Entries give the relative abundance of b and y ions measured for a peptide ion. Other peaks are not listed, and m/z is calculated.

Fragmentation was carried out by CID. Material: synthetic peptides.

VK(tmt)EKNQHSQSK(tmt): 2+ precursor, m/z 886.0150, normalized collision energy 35
376.276 45 y1+
414.761 1 b5++
457.334 1 b2+
463.308 1 y2+
472.262 35 y6++
478.790 1 b6++
529.283 22 y7++
586.376 41 b3+
590.835 2 b8++
591.366 1 y3+
654.865 2 b9++
657.852 2 y9++
678.398 2 y4+
698.381 54 b10++
714.471 4 b4+
815.457 4 y5+
828.514 5 b5+
836.481 8 y10++
943.516 32 y6+
956.573 1 b6+
1057.559 100 y7+
1185.654 76 y8+
1395.754 8 b10+

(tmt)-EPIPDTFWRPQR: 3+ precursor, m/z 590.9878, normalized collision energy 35
359.213 7 b1+
400.230 4 y3+
456.266 2 b2+
495.767 100 y7++
569.350 11 b3+
601.807 2 y9++
686.367 3 b9++
706.875 17 y11++
734.893 1 b10++
781.429 30 b5+
798.922 8 b11++
882.477 1 b6+
1029.545 1 b7+

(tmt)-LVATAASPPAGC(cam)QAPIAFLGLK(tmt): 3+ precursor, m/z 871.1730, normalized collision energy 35
343.254 6 b1+
376.276 26 y1+
439.289 1 y6++
442.323 3 b2+
489.360 20 y2+
513.360 21 b3+
544.357 17 y8++
546.381 55 y3+
579.876 5 y9++
614.407 6 b4+
643.905 3 y10++
659.465 18 y4+
685.445 8 b5+
723.921 7 y11++
752.431 8 y12++
756.482 25 b6+
787.950 5 y13++
806.534 28 y5+
836.476 6 y14++
843.514 100 b7+
877.571 10 y6+
885.003 99 y15++
928.519 14 y16++
940.567 2 b8+
990.655 2 y7+
999.556 2 y18++
1037.619 1 b9+
1050.080 3 y19++
1085.598 1 y20++
1087.708 59 y8+
1108.656 9 b10+
1158.745 9 y9+
1165.678 5 b11+
1286.803 2 y10+
1325.708 2 b12+
1453.767 5 b13+
1503.855 1 y12+
1524.804 18 b14+

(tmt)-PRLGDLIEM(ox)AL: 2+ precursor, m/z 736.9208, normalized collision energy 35
384.732 4 b5++
441.274 1 b6++
497.816 2 b7++
562.337 11 b8++
635.855 20 b9++
671.374 13 b10++
705.385 100 y6+
768.457 8 b5+
881.541 2 b6+
994.625 5 b7+
1123.667 4 b8+

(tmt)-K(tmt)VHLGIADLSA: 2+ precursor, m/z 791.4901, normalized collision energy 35
497.334 19 b5++
553.876 27 b6++
587.428 6 b1+
589.319 20 y6+
646.908 100 b8++
686.497 5 b2+
703.450 45 b9++
746.966 18 b10++
759.425 5 y8+
823.555 9 b3+
896.484 3 y9+
936.639 6 b4+
993.661 1 b5+
995.552 1 y10+
1106.745 1 b6+

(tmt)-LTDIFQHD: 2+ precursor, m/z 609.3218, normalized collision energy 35
271.104 30 y2+
343.254 6 b1+
399.162 4 y3+
444.302 4 b2+
542.803 55 b7++
546.231 9 y4+
559.329 66 b3+
659.315 22 y5+
672.413 25 b4+
774.342 1 y6+
819.481 29 b5+
875.389 3 y7+
947.540 100 b6+

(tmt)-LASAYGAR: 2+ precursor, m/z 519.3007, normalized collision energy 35
175.119 28 y1+
246.156 7 y2+
269.143 2 y5++
303.178 6 y3+
312.659 4 y6++
343.254 32 b1+
348.177 20 y7++
414.291 36 b2+
466.241 10 y4+
501.323 100 b3+
537.278 13 y5+
572.361 48 b4+
624.310 25 y6+
695.347 65 y7+
735.424 43 b5+
792.445 46 b6+
863.482 42 b7+

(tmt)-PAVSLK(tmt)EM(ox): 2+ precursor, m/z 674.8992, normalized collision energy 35
398.260 20 b2+
497.328 31 b3+
511.791 2 y7++
527.855 34 b6++
584.361 15 b4+
592.376 100 b7++
652.354 42 y3+
697.445 9 b5+
765.438 6 y4+
852.470 26 y5+
951.538 8 y6+
1022.575 5 y7+
1054.703 1 b6+

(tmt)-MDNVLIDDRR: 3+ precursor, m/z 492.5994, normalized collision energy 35
166.114 100 y2++
175.119 19 y1+
223.627 54 y3++
281.141 4 y4++
331.220 13 y2+
337.683 8 y5++
361.211 3 b1+
394.225 10 y6++
443.759 3 y7++
446.247 6 y3+
476.238 31 b2+
500.780 29 y8++
558.294 2 y9++
561.274 10 y4+
590.281 31 b3+
651.340 20 b9++
674.358 10 y5+
689.349 54 b4+
787.442 2 y6+
802.433 22 b5+
915.517 3 b6+
1030.544 29 b7+
1145.571 63 b8+

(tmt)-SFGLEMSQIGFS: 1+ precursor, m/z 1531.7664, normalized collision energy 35
464.271 3 b2+
521.292 5 b3+
634.376 9 b4+
763.419 30 b5+
894.459 23 b6+
981.491 26 b7+
1109.550 66 b8+
1215.571 2 y11+
1222.634 100 b9+
1279.655 46 b10+
1426.724 80 b11+

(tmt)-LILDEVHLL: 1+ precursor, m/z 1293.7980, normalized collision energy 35
456.338 4 b2+
569.422 5 b3+
684.449 42 b4+
725.383 1 y6+
813.492 49 b5+
838.467 2 y7+
912.560 76 b6+
951.551 4 y8+
1049.619 93 b7+
1162.703 100 b8+

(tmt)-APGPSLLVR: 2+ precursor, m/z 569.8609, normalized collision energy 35
175.119 5 y1+
274.187 3 y2+
301.207 36 b1+
342.724 1 y6++
419.761 2 y8++
455.282 3 b3+
500.355 1 y4+
639.366 4 b5+
684.440 3 y6+
741.462 3 y7+
752.450 13 b6+
838.515 100 y8+
865.534 13 b7+
964.603 12 b8+